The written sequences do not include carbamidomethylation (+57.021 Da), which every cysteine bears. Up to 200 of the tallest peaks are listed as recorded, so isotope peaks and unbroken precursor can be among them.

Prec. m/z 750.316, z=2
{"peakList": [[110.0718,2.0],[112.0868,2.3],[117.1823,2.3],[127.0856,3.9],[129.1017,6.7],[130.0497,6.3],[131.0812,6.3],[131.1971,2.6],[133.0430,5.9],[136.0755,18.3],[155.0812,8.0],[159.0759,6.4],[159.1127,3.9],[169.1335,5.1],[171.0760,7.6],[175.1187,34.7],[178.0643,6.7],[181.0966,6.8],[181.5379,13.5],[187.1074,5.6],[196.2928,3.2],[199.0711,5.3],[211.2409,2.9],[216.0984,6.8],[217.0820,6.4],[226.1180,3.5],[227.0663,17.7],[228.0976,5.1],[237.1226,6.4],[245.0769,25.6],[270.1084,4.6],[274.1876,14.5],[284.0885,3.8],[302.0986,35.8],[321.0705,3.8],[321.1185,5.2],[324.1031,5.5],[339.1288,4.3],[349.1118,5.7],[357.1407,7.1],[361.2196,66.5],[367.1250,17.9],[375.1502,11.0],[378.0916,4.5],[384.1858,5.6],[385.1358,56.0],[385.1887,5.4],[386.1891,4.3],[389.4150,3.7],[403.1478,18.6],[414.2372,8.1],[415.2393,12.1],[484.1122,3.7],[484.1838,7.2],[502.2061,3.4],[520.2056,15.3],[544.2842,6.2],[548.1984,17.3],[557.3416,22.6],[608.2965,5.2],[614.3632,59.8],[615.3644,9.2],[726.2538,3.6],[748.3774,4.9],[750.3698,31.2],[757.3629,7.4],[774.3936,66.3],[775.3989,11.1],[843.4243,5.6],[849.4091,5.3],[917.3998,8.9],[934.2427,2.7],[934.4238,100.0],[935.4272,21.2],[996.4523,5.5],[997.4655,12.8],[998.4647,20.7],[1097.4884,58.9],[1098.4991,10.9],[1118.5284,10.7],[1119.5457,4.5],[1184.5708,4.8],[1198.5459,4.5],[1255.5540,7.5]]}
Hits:
* [Formyl]-SEGTYCCGPVSVR - 85%
Modified residues: formylation on the N-terminus | Formula: C60H94N18O23S2 | Backbone bonds with an ion: 10 of 12 | Protein: Protein-glutamine gamma-glutamyltransferase 2 (Tgm2, P21981) | Species: Mus musculus | Residues the ladder does not order: S1-E2, P9-V10
Marked peaks: 175.1187 y(1) +R | 274.1876 y(2) +V | 361.2196 y(3) +S | 557.3416 y(5) +PV | 614.3632 y(6) +G | 774.3936 y(7) +C | 934.4238 y(8) +C | 1097.4884 y(9) +Y | 1198.5459 y(10) +T | 1255.5540 y(11) +G | 245.0769 b(2) +[Formyl]-SE | 302.0986 b(3) +G | 403.1478 b(4) +T | 757.3629 y(7)-NH3 | 917.3998 y(8)-NH3 | 227.0663 b(2)-H2O | 284.0885 b(3)-H2O | 385.1358 b(4)-H2O | 548.1984 b(5)-H2O | 217.0820 a(2) | 375.1502 a(4) | 127.0856 internal-GP-CO | 131.0812 internal-GT-CO | 155.0812 internal-GP | 159.0759 internal-GT | 159.1127 internal-VS-CO | 187.1074 internal-VS | 321.0705 internal-CC | 324.1031 internal-YC | 378.0916 internal-CCG | 112.0868 R-NH3 immonium | 133.0430 C(cam) immonium | 136.0755 Y immonium | 615.3644 y(6) isotope | 775.3989 y(7) isotope | 935.4272 y(8) isotope | 1098.4991 y(9) isotope

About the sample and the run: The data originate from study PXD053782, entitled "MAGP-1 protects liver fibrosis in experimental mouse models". The sample analysed here came from Mus musculus. The sample: material: liver extracellular matrix scaffold; genotype: wild type (Mfap2+/+ littermate); treatment: carbon tetrachloride (CCl4) injection; time: 8 weeks of CCl4; extract: decellularized insoluble matrix, in-solution digest. The sample was digested using trypsin. The fragmentation method was HCD, and the measurements were made on LTQ Orbitrap Elite.